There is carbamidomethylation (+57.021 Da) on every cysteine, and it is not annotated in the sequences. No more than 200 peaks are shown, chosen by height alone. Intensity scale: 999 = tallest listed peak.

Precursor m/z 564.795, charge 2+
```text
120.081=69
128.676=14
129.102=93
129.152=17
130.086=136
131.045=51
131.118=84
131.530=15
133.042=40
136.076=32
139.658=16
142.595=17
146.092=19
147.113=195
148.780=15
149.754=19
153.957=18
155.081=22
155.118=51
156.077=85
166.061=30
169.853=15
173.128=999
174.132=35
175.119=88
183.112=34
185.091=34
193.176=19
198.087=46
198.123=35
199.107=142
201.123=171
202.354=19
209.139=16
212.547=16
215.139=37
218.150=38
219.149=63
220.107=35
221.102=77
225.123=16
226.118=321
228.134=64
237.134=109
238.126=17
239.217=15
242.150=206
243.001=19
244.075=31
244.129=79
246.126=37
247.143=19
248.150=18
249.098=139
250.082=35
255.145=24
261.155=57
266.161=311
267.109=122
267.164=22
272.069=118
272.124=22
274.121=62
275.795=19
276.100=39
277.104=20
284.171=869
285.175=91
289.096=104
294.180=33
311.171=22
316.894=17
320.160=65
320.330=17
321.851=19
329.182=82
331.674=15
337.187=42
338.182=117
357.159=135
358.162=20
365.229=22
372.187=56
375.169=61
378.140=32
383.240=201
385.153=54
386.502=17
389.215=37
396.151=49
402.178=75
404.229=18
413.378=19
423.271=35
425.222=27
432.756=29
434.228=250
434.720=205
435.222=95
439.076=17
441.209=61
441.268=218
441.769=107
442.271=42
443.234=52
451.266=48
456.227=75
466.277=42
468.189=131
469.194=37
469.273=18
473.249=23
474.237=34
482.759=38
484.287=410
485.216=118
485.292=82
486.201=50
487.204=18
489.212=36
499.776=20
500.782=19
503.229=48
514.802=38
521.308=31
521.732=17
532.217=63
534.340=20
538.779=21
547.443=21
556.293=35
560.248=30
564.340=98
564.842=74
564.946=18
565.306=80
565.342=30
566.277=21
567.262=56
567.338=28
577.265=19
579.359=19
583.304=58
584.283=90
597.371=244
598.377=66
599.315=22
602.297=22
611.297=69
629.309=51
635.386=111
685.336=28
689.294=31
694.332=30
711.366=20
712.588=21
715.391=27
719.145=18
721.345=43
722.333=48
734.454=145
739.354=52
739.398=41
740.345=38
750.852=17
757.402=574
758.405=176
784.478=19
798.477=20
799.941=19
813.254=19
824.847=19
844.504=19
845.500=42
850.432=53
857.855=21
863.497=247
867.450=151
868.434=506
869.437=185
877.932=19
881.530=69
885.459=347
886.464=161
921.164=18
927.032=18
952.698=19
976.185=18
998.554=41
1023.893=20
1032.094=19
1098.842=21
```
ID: [Carbamyl]-SIQCLTVHK (0.99)
Elemental formula: C47H81N15O15S
Share of listed intensity explained: 59%
Bond coverage: 8 of 8
Source protein: WD repeat-containing protein 1 (WDR1, O75083)
Organism: Homo sapiens
Precursor neutral mass: 1127.575 Da
Peak labels: y1+ at 147.11 | y2+ at 284.17 | y3+ at 383.24 | y4+ at 484.29 | y5+ at 597.37 | y6+ at 757.40 | y7+ at 885.46 | y7++ at 443.23 | y8++ at 499.78 | b1+ at 131.05 | b2+ at 244.13 | b3+ at 372.19 | b4+ at 532.22 | y1-H2O+ at 129.10 | y1-NH3+ at 130.09 | y2-H2O+ at 266.16 | y3-H2O+ at 365.23 | y4-H2O+ at 466.28 | y5-H2O+ at 579.36 | y7-H2O+ at 867.45 | y7-NH3+ at 868.43 | y7-H2O++ at 434.23 | y7-NH3++ at 434.72 | b2-H2O+ at 226.12 | TV-CO internal at 173.13 | TV-H2O internal at 183.11 | TV internal at 201.12 | VH-CO internal at 209.14 | LT internal at 215.14 | VH internal at 237.13 | IQ internal at 242.15 | CL-CO internal at 246.13 | CL internal at 274.12 | QC internal at 289.10 | TVH internal at 338.18 | CLT-H2O internal at 357.16 | CLT internal at 375.17 | IQC internal at 402.18 | LTVH internal at 451.27 | CLTV internal at 474.24 | QCLT internal at 503.23 | imm. C(cam) at 133.04 | TV-CO internal 13C at 174.13 | y2-H2O+ 13C at 267.16 | y2+ 13C at 285.18 | CLT-H2O internal 13C at 358.16 | y7-NH3++ 13C at 435.22 | y4+ 13C at 485.29 | y5+ 13C at 598.38 | y6+ 13C at 758.41 | y7-NH3+ 13C at 869.44 | y7+ 13C at 886.46

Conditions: The sample is from Homo sapiens. Conditions of this sample: clinical group: histologically normal; time: adult; material: monocytes; extract: basic reversed-phase peptide fractionation; method: basic reversed-phase fractionation, LTQ Orbitrap Elite; fraction: 06. Protease used: trypsin. The technique used to fragment the peptides was HCD.